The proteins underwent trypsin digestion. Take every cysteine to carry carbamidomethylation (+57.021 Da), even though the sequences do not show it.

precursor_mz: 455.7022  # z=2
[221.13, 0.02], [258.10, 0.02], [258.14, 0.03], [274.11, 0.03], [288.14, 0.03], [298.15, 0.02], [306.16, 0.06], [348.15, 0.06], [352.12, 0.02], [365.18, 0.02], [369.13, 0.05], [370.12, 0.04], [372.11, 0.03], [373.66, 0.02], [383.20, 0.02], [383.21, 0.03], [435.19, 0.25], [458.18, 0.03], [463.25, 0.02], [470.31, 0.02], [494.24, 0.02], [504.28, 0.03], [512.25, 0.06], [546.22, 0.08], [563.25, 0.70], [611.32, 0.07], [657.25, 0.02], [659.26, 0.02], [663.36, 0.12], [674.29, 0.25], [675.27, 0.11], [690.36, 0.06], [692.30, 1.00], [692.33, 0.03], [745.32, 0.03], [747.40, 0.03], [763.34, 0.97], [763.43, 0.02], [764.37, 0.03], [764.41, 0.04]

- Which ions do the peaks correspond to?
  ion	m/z
y2 +MR	306.16
y3 +E	435.19
y4 +Q	563.25
y5 +E	692.30
y6 +A	763.34
b3 +FAE	348.15
y2-H2O	288.14
y4-NH3	546.22
y5-H2O	674.29
y5-NH3	675.27
y6-H2O	745.32
y6-NH3 2+	373.66
AEQE internal	458.18

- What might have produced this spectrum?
  1) FAEQEMR (prob. 99%)

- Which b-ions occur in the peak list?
  b3.